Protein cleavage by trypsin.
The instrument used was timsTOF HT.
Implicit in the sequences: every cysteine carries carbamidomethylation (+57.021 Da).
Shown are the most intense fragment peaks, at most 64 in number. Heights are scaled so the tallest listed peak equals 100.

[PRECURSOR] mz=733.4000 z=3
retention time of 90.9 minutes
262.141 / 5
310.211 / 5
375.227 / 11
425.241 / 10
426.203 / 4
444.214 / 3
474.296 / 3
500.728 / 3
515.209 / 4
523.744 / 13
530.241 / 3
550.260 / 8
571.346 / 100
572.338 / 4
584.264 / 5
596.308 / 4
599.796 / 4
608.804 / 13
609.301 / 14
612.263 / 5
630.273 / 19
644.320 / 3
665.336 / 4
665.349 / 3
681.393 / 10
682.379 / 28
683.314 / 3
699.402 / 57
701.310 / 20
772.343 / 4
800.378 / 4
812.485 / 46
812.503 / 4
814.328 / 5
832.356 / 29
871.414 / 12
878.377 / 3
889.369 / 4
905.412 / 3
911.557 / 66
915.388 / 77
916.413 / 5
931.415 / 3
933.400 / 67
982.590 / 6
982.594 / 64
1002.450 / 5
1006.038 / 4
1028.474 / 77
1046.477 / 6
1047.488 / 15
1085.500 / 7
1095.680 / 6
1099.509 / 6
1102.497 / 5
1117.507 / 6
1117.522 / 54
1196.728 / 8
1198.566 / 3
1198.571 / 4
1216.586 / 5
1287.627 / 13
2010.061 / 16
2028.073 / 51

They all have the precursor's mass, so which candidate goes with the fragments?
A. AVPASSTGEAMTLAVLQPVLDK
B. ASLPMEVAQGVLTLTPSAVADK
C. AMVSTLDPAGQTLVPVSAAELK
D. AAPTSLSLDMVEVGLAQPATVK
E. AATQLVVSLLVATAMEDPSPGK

A
Matched ions (b and y): 16 for A, 1 for B, 0 for C, 0 for D and 2 for E.

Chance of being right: 99%
Fragment ions: y2 at 262.141, PVL internal at 310.211, y3 at 375.227, PVLD internal at 425.241, y4 at 474.296, y5 at 571.346, b7-H2O at 596.308, y6-H2O at 681.393, y6-NH3 at 682.379, y6 at 699.402, b9 at 800.378, y7 at 812.485, b10 at 871.414, y8 at 911.557, y9 at 982.594, b11 at 1002.450, y20-NH3^2+ at 1006.038, b12-H2O at 1085.500, y10 at 1095.680, y11 at 1196.728, b13-H2O at 1198.571, b13 at 1216.586, b14 at 1287.627, y20-H2O at 2010.061, y20 at 2028.073